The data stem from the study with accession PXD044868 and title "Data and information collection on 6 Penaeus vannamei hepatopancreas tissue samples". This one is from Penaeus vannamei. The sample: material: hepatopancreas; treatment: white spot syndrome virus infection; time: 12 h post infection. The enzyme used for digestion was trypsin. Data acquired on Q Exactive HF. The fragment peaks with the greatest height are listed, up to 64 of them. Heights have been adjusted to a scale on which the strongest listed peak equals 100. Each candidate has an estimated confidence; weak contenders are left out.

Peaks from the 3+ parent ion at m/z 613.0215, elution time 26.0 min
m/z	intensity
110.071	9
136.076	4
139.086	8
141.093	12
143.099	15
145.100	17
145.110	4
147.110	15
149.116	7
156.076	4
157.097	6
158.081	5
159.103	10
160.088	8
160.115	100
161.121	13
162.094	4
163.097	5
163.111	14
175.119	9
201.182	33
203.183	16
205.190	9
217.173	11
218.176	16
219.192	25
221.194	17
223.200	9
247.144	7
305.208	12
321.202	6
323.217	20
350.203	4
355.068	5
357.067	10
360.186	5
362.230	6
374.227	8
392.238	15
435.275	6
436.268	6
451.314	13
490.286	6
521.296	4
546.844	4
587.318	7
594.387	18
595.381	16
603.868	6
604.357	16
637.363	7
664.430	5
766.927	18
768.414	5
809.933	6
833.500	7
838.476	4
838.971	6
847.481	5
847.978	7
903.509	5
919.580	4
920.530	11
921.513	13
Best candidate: (itraq8)-GQFPARPDNVK(itraq8)
Reliability: weak, 45%
Competing matches: none close
Measured neutral mass: 1836.043 Da
Assigned peaks: 451.314 [y(1)], 664.430 [y(3)], 362.230 [b(1)], 490.286 [b(2)], 637.363 [b(3)], 587.318 [b(8)^2], 521.296 [b(7)-17^2], 305.208 [intact tag]